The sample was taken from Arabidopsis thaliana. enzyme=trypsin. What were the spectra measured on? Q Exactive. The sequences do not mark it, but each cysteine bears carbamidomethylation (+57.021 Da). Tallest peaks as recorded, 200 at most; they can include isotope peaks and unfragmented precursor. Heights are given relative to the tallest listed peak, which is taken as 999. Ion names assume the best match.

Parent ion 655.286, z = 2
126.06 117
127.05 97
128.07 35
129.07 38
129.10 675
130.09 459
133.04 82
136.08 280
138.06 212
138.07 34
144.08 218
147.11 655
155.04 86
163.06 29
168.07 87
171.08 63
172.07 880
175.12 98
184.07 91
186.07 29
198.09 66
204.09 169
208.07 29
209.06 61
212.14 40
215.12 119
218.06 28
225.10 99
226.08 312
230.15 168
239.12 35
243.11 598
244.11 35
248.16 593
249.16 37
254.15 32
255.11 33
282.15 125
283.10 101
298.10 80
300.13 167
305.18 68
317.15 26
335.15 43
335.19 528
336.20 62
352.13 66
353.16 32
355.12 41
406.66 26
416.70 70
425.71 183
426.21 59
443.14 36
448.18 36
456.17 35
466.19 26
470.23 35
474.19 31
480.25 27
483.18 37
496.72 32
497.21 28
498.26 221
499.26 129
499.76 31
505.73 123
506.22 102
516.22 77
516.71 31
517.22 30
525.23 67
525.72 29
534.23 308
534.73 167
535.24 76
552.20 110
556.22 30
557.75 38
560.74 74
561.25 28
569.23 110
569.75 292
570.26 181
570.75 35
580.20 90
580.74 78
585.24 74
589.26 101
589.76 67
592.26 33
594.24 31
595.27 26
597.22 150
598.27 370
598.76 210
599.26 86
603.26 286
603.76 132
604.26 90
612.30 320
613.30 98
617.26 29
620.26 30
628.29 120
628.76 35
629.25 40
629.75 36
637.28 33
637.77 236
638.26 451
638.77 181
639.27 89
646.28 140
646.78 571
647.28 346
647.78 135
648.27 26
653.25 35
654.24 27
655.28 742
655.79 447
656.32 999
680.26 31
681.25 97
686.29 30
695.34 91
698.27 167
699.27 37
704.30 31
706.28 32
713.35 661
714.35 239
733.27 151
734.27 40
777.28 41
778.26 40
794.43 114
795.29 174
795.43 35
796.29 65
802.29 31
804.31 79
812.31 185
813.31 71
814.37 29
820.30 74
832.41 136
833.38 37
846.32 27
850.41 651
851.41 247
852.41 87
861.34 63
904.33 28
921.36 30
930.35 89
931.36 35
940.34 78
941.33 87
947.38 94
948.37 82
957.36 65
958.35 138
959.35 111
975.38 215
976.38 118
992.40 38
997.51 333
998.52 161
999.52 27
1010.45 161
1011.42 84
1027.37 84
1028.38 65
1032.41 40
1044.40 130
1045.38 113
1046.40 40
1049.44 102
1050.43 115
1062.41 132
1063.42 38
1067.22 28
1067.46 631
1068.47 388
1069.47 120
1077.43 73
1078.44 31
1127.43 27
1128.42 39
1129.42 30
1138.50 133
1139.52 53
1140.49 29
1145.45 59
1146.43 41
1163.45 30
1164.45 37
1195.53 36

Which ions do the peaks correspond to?
147.11 [y1], 248.16 [y2], 335.19 [y3], 498.26 [y4], 612.30 [y5], 713.35 [y6], 850.41 [y7], 425.71 [y7 2+], 1010.45 [y8], 505.73 [y8 2+], 1067.46 [y9], 534.23 [y9 2+], 1138.50 [y10], 569.75 [y10 2+], 1195.53 [y11], 598.27 [y11 2+], 172.07 [b2], 243.11 [b3], 300.13 [b4], 597.22 [b6], 698.27 [b7], 812.31 [b8], 406.66 [b8 2+], 975.38 [b9], 1062.41 [b10], 1163.45 [b11], 129.10 [y1-H2O], 130.09 [y1-NH3], 230.15 [y2-H2O], 480.25 [y4-H2O], 595.27 [y5-NH3], 695.34 [y6-H2O], 832.41 [y7-H2O], 833.38 [y7-NH3], 416.70 [y7-H2O 2+], 496.72 [y8-H2O 2+], 1050.43 [y9-NH3], 525.23 [y9-H2O 2+], 560.74 [y10-H2O 2+], 589.26 [y11-H2O 2+], 155.04 [b2-NH3], 225.10 [b3-H2O], 226.08 [b3-NH3], 283.10 [b4-NH3], 443.14 [b5-NH3], 580.20 [b6-NH3], 680.26 [b7-H2O], 681.25 [b7-NH3], 795.29 [b8-NH3], 957.36 [b9-H2O], 958.35 [b9-NH3], 1044.40 [b10-H2O], 1045.38 [b10-NH3], 1145.45 [b11-H2O], 1146.43 [b11-NH3], 144.08 [a2], 215.12 [a3], 569.23 [a6], 947.38 [a9], 646.28 [parent-H2O 2+], 646.78 [parent-NH3 2+], 129.07 [int GA], 218.06 [int GC], 239.12 [int HT], 298.10 [int CH], 335.15 [int HTN-H2O], 353.16 [int HTN], 355.12 [int GCH], 456.17 [int GCHT], 133.04 [imm C(cam)], 136.08 [imm Y], 244.11 [b3 iso1], 249.16 [y2 iso1], 336.20 [y3 iso1], 426.21 [y7 2+ iso1], 525.72 [y9-H2O 2+ iso1], 534.73 [y9 2+ iso1], 535.24 [y9 2+ iso2], 561.25 [y10-H2O 2+ iso1], 570.26 [y10 2+ iso1], 589.76 [y11-H2O 2+ iso1], 598.76 [y11 2+ iso1], 599.26 [y11 2+ iso2], 613.30 [y5 iso1], 647.28 [parent-NH3 2+ iso1], 647.78 [parent-NH3 2+ iso2], 699.27 [b7 iso1], 714.35 [y6 iso1], 796.29 [b8-NH3 iso1], 813.31 [b8 iso1], 851.41 [y7 iso1], 948.37 [a9 iso1], 959.35 [b9-NH3 iso1], 976.38 [b9 iso1], 1068.47 [y9 iso1], 1069.47 [y9 iso2], 1164.45 [b11 iso1]

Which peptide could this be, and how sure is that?
1) NGAGCHTNYSTK, probability 99%

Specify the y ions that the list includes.
y1, y2, y3, y4, y5, y6, y7, y8, y9, y10 and y11.